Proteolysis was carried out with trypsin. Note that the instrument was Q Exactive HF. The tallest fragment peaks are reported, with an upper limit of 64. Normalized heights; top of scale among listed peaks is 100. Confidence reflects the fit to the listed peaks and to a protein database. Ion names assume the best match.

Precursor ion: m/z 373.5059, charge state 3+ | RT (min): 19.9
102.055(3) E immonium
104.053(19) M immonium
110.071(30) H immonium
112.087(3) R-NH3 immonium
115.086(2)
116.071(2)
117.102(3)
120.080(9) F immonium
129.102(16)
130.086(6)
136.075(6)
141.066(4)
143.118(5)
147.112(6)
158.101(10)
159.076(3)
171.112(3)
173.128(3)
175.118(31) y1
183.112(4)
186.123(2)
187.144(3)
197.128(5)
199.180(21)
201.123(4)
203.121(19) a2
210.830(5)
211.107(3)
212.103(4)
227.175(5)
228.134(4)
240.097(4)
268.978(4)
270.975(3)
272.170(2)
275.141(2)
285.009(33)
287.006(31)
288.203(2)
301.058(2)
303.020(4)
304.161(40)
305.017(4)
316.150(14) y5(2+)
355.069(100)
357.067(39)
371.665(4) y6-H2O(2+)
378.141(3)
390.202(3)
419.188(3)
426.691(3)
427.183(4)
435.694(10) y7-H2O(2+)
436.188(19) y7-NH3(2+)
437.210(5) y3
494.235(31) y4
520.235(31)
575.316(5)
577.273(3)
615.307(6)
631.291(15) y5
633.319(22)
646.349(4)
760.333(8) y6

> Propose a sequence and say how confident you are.
MVQEHGFDR [very high]

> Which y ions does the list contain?
y1, y3, y4, y5 and y6.

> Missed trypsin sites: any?
No, none.

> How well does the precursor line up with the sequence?
Referenced to the computed m/z of 373.5064, the error is -1.4 ppm.

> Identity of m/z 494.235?
m/z 494.235 is y4: the last 4 residues (GFDR), charge 1+.